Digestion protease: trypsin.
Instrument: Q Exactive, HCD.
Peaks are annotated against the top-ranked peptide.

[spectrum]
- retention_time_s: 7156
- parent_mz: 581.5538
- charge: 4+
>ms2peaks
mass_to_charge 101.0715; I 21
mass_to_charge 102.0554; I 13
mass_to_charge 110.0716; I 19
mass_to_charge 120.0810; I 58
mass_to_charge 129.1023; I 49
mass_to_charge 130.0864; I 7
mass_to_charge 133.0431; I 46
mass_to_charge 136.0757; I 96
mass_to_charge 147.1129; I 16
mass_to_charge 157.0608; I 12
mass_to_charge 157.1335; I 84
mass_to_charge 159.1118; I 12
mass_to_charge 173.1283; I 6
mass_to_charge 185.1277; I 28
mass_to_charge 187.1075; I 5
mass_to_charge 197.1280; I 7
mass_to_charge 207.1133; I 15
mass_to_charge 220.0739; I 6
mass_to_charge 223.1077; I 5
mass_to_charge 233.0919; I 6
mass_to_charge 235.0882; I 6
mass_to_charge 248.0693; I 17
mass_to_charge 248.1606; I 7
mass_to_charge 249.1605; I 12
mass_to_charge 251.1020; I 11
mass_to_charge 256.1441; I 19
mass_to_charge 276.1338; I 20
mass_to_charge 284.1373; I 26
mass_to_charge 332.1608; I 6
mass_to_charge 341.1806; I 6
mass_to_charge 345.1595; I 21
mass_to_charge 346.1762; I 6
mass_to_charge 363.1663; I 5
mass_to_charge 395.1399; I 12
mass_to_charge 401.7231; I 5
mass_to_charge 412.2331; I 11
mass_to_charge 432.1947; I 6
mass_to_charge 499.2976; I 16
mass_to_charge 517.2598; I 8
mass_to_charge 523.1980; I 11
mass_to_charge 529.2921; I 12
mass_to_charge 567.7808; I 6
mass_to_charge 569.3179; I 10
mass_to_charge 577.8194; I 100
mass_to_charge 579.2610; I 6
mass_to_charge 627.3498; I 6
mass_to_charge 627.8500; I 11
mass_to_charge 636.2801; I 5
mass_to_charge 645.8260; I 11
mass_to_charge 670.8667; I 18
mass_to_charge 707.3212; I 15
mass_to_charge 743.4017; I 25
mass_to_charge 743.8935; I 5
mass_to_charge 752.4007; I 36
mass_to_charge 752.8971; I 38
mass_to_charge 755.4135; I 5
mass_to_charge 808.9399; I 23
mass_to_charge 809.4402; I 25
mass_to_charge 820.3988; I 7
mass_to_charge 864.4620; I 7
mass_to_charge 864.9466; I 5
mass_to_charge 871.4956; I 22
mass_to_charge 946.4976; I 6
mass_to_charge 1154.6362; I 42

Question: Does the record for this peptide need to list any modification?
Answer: Yes, specifically carbamidomethylation on C3.

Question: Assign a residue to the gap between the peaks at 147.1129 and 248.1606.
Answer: The gap comes to 101.0477. The residue that fits is threonine (T), residue mass 101.0477.

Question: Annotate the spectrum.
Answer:
- y1 +K, 147.1129
- y2 +T, 248.1606
- y7, 743.4017
- y8 +K, 871.4956
- y9^2 +W, 529.2921
- y10 +P, 1154.6362
- y10^2, 577.8194
- y11^2 +V, 627.3498
- y12^2 +S, 670.8667
- y13^2 +Y, 752.4007
- y14^2 +I, 808.9399
- y16^2 +FQ, 946.4976
- b2 +AL, 185.1277
- b3 +C(+57.02), 345.1595
- b4 +S, 432.1947
- b5 +F, 579.2610
- b6 +Q, 707.3212
- b7 +I, 820.3988
- y1-H2O, 129.1023
- y1-NH3, 130.0864
- y13-NH3^2, 743.8935
- y15-NH3^2, 864.4620
- a2, 157.1335
- internal SV-CO, 159.1118
- internal SV, 187.1075
- internal VP, 197.1280
- internal C(+57.02)S-CO, 220.0739
- internal YS-CO, 223.1077
- internal YS-H2O, 233.0919
- internal C(+57.02)S, 248.0693
- internal YS, 251.1020
- internal PW-CO, 256.1441
- internal FQ, 276.1338
- internal PW, 284.1373
- internal SFQ, 363.1663
- internal C(+57.02)SF, 395.1399
- internal PWK, 412.2331
- internal C(+57.02)SFQ, 523.1980
- immonium Q, 101.0715
- immonium H, 110.0716
- immonium F, 120.0810
- immonium C(cam), 133.0431
- immonium Y, 136.0757
- y13^2 isotope, 752.8971
- y14^2 isotope, 809.4402

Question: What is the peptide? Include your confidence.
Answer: ALC(+57.02)SFQIYSVPWKGTHSLTK
How sure: high, 99%

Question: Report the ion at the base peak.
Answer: For m/z 577.8194, the assignment is y10^2: the last 10 residues (PWKGTHSLTK), charge 2+.

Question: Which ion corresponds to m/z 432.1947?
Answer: At m/z 432.1947: b4, corresponding to the first 4 residues (ALCS), charge 1+.